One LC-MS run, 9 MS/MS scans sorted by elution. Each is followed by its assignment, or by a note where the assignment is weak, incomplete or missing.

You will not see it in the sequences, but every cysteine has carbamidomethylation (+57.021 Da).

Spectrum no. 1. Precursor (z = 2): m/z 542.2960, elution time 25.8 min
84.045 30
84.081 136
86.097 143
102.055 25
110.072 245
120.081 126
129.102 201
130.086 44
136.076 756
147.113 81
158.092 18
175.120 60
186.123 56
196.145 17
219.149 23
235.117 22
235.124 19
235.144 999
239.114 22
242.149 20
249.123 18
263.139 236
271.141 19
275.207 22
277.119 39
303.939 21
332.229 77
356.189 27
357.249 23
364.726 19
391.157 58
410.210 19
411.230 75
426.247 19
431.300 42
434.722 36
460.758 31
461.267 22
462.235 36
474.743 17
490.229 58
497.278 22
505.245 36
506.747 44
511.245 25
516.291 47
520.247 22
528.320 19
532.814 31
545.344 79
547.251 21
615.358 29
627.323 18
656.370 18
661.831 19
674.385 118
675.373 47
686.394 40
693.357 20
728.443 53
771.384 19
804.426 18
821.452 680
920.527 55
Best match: YVFENVGKK
Probability correct: 0.99
Theoretical neutral mass: 1082.5760 Da; Mass error: +1.3 ppm; Intensity explained: 75%
Assignments: imm. E-H2O (84.045), imm. K-NH3 (84.081), imm. E (102.055), imm. F (120.081), y1-H2O (129.102), y1-NH3 (130.086), imm. Y (136.076), y1 (147.113), GK internal (186.123), a2 (235.144), FE-CO internal (249.123), b2 (263.139), NVG internal (271.141), y2 (275.207), FE internal (277.119), y3 (332.229), b3 (410.210), y7++ (411.230), y4 (431.300), y8++ (460.758), VFEN internal (490.229), y5-NH3 (528.320), y5 (545.344), y6-H2O (656.370), y6 (674.385), y7-NH3 (804.426), y7 (821.452), y8 (920.527)

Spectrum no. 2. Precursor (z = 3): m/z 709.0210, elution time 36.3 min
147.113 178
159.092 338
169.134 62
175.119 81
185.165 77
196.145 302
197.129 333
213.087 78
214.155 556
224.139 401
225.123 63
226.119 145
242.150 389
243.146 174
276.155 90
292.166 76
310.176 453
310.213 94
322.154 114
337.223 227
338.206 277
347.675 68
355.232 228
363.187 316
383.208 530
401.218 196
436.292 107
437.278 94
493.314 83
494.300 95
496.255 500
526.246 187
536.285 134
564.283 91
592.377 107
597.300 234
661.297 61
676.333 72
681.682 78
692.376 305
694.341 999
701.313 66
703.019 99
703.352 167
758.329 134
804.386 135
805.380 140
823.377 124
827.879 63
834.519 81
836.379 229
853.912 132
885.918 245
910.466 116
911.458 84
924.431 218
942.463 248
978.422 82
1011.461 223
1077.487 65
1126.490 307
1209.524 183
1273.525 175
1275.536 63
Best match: QLIVGVNKM[Oxidation]DSTEPAYSEK
Probability correct: 0.99
Theoretical neutral mass: 2124.0409 Da; Mass error: +0.1 ppm; Intensity explained: 60%
Assignments: y1 (147.113), a2 (214.155), b2-H2O (224.139), b2-NH3 (225.123), b2 (242.150), NK internal (243.146), y2 (276.155), b3-H2O (337.223), b3-NH3 (338.206), y6++ (347.675), b3 (355.232), y3 (363.187), b4-H2O (436.292), b4-NH3 (437.278), b5-H2O (493.314), b5-NH3 (494.300), y4 (526.246), b6-H2O (592.377), y6-H2O (676.333), y6 (694.341), y12++ (701.313), p-H2O+++ (703.019), p-H2O+++ M+1 (703.352), y13++ (758.329), y15-CH4SO++ (804.386), y7 (823.377), b8-H2O (834.519), y15++ (836.379), y16-CH4SO++ (853.912), y16++ (885.918), y8 (924.431), y17++ (942.463), y9 (1011.461), y10 (1126.490), y11-CH4SO (1209.524), y11 (1273.525)

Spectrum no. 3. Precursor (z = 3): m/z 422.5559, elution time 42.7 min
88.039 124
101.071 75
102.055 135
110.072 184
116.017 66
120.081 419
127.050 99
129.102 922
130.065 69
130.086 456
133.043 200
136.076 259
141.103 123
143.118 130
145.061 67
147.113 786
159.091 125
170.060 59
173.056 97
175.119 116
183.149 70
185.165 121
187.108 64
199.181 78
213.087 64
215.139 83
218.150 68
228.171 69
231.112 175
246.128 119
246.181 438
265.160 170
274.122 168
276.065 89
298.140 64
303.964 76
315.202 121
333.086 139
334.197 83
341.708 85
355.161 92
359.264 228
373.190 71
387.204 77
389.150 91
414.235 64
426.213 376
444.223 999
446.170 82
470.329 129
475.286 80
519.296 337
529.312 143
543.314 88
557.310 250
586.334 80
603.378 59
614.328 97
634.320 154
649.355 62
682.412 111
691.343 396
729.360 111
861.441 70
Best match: EFKGLGDCLVK
Probability correct: 0.99
Theoretical neutral mass: 1264.6486 Da; Mass error: -2.1 ppm; Intensity explained: 65%
Assignments: imm. D (88.039), a1 (102.055), imm. F (120.081), y1-H2O (129.102), y1-NH3 (130.086), imm. C(cam) (133.043), GD-CO internal (145.061), y1 (147.113), GD internal (173.056), y2-H2O (228.171), CL-CO internal (246.128), y2 (246.181), CL internal (274.122), DC internal (276.065), GDC internal (333.086), y3 (359.264), CLV internal (373.190), b3-H2O (387.204), DCL internal (389.150), b4-H2O (444.223), LGDC internal (446.170), y4 (519.296), b5-H2O (557.310), b6-H2O (614.328), y5 (634.320), y6 (691.343), b7-H2O (729.360), y8 (861.441)

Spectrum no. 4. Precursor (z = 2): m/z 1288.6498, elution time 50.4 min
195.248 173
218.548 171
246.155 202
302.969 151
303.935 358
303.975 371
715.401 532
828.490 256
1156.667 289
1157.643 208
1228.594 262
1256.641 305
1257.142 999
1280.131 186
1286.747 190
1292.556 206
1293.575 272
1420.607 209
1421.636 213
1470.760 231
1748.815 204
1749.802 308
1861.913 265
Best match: KKLETDISQIQGEM[Oxidation]EDIVQEAR
Probability correct: 0.90
Theoretical neutral mass: 2575.2799 Da; Mass error: +2.0 ppm; Intensity explained: 36%
Assignments: y2 (246.155), b6 (715.401), b7 (828.490), b10 (1156.667), p-NH3++ (1280.131), y11 (1292.556), b13 (1470.760), y15 (1748.815), b16 (1861.913)

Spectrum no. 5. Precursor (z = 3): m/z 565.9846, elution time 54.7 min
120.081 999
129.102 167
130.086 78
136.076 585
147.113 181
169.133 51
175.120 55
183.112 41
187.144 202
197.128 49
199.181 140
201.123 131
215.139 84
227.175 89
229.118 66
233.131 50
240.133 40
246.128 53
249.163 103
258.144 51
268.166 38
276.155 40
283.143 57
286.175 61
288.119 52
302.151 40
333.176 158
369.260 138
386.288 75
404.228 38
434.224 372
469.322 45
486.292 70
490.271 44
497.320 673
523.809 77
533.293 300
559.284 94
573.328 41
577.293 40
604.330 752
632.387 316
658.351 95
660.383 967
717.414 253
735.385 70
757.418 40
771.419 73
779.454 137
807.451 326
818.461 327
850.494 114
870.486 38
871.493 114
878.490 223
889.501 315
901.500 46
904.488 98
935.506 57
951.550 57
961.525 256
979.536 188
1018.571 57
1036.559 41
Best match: RVIQYFATIAVTGEK
Probability correct: 0.99
Theoretical neutral mass: 1694.9356 Da; Mass error: -2.1 ppm; Intensity explained: 85%
Assignments: b2-NH3++ (120.081), y1-H2O (129.102), y1-NH3 (130.086), imm. Y (136.076), y1 (147.113), VT-H2O internal (183.112), TI-CO internal (187.144), TI-H2O internal (197.128), VT internal (201.123), TI internal (215.139), b4++ (249.163), y2-H2O (258.144), ATI-H2O internal (268.166), y2 (276.155), ATI internal (286.175), TGE internal (288.119), y3 (333.176), b3 (369.260), b6++ (404.228), y4 (434.224), a4 (469.322), b8++ (490.271), b4 (497.320), y5 (533.293), b10-H2O++ (573.328), y6 (604.330), a5 (632.387), b5 (660.383), y7 (717.414), a6 (779.454), b6 (807.451), y8 (818.461), a7 (850.494), y9-H2O (871.493), b7 (878.490), y9 (889.501), b8-H2O (961.525), b8 (979.536), y10 (1036.559)
Further peaks fit a co-eluting peptide: IIFVVGGPGSGK, charge 2, m/z 565.83; its peaks: b2 (227.175), y7 (559.284), y8 (658.351), y9 (757.418), y10 (904.488)

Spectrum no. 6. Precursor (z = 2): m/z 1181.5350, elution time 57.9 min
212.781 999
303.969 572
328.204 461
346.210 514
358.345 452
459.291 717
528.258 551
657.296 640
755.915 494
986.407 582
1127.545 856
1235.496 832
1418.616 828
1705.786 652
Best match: NYLHEWTCMPDQNDVIQAK
Probability correct: 0.90
Theoretical neutral mass: 2361.0518 Da; Mass error: +1.5 ppm; Intensity explained: 52%
Assignments: y3 (346.210), y4 (459.291), b4 (528.258), b5 (657.296), b9 (1235.496), y12 (1418.616), y14 (1705.786)

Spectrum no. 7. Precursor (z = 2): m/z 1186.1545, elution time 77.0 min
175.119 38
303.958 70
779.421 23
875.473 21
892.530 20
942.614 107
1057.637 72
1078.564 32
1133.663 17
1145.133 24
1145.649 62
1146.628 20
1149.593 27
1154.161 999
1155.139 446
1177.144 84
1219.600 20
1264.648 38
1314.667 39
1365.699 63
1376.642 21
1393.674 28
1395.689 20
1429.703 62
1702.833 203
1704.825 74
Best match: AGLLGLLEEM[Oxidation]RDDKLAQLITR
Probability correct: 0.60
Lower-ranked matches: other, 0.40
Assignments: y1 (175.119), y8 (942.614), y9 (1057.637), p-CH4SO++ (1154.161), p-H2O++ (1177.144), b12 (1314.667), b13-CH4SO (1365.699), b13 (1429.703)

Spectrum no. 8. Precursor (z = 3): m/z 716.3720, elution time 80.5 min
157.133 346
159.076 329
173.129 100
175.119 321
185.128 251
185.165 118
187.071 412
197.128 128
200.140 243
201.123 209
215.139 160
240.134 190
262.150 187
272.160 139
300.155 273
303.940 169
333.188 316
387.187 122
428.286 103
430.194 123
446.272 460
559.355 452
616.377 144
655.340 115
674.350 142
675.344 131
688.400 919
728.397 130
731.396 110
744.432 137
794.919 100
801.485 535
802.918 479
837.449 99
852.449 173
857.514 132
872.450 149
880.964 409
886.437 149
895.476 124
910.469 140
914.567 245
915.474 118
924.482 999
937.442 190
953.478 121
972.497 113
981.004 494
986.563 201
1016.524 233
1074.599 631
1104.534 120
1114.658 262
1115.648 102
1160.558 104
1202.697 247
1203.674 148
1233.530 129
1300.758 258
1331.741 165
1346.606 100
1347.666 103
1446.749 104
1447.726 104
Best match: DAISGVGTDEKCLIEILASR
Probability correct: 0.99
Theoretical neutral mass: 2146.0940 Da; Mass error: +0.1 ppm; Intensity explained: 69%
Assignments: AI-CO internal (157.133), a2 (159.076), IS-CO internal (173.129), y1 (175.119), AI internal (185.128), b2 (187.071), IS internal (201.123), y2 (262.150), a3 (272.160), b3 (300.155), y3 (333.188), b4 (387.187), y4 (446.272), y5 (559.355), y6 (688.400), y7 (801.485), y14++ (802.918), y15++ (852.449), y16-NH3++ (872.450), y16++ (880.964), y8 (914.567), y17-H2O++ (915.474), y17++ (924.482), y18-NH3++ (972.497), y18++ (981.004), y19++ (1016.524), y9 (1074.599), y10 (1202.697), b12 (1233.530), y11 (1331.741), b13 (1346.606), y12 (1446.749)

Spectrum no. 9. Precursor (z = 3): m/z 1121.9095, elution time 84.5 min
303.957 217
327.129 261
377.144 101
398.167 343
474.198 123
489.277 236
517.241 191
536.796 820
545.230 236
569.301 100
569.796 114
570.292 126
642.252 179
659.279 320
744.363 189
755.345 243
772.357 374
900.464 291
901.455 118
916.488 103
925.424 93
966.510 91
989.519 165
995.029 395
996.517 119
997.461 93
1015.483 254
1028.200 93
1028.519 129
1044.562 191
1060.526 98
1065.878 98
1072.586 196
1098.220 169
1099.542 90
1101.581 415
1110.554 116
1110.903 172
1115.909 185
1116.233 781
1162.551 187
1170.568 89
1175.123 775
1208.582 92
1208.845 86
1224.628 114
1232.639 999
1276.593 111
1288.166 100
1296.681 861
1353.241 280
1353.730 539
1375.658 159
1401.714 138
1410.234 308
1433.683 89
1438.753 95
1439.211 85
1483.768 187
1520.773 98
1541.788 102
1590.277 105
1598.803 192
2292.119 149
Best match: APNDFNLKDFNVGGYIQAVLDRNLAENISR
Probability correct: 0.90
Theoretical neutral mass: 3362.7008 Da; Mass error: +1.8 ppm; Intensity explained: 78%
Assignments: PND internal (327.129), NDF internal (377.144), b4 (398.167), PNDF internal (474.198), y4 (489.277), a5 (517.241), y9++ (536.796), b5 (545.230), b6-NH3 (642.252), b6 (659.279), a7 (744.363), b7-NH3 (755.345), b7 (772.357), b8 (900.464), y8 (916.488), y17++ (966.510), y18++ (995.029), b9-H2O (997.461), b9 (1015.483), y19++ (1044.562), y28+++ (1065.878), y9 (1072.586), y29+++ (1098.220), y20++ (1101.581), p-H2O+++ (1115.909), p-NH3+++ (1116.233), b10 (1162.551), y10-NH3 (1170.568), y21++ (1175.123), b22++ (1224.628), y22++ (1232.639), b11 (1276.593), y23-NH3++ (1288.166), y23++ (1296.681), y24++ (1353.241), b12 (1375.658), y25-NH3++ (1401.714), y25++ (1410.234), y26++ (1483.768), b21 (2292.119)

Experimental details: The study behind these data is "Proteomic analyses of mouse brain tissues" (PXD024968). Derived from Mus musculus. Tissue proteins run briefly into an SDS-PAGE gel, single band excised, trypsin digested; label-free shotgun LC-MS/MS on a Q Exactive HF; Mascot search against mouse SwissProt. Proteins were subjected to digestion with trypsin. Acquired on Q Exactive HF with HCD.